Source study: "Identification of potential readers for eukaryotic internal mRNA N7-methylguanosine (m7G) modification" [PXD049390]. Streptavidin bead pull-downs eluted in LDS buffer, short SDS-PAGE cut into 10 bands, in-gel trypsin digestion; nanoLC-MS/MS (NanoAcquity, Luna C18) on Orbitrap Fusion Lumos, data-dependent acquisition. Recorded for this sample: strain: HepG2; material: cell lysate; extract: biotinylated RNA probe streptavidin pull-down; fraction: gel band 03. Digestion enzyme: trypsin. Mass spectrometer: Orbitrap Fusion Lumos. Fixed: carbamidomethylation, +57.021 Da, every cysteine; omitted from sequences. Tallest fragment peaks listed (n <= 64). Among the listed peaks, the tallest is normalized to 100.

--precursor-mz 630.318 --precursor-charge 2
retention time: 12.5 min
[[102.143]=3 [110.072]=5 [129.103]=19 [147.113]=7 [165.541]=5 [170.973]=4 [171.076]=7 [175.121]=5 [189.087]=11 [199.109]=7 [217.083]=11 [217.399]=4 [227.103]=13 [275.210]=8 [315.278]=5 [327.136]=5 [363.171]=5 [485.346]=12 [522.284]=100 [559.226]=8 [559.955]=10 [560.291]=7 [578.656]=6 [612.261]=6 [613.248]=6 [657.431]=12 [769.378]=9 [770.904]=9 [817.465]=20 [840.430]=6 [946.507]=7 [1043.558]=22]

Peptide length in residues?
It has 11 residues.

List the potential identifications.
- TDPECTAPIKK, almost certain

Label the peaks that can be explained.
{"147.113": "y1+", "275.210": "y2+", "485.346": "y4+", "657.431": "y6+", "817.465": "y7+", "946.507": "y8+", "1043.558": "y9+", "522.284": "y9++", "217.083": "b2+", "129.103": "y1-H2O+", "189.087": "a2+", "199.109": "int. PE-CO", "227.103": "int. PE"}

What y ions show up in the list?
y1, y2, y4, y6, y7, y8 and y9.

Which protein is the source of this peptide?
Cap-specific mRNA (nucleoside-2'-O-)-methyltransferase 1 (CMTR1, Q8N1G2), residues 5 to 15.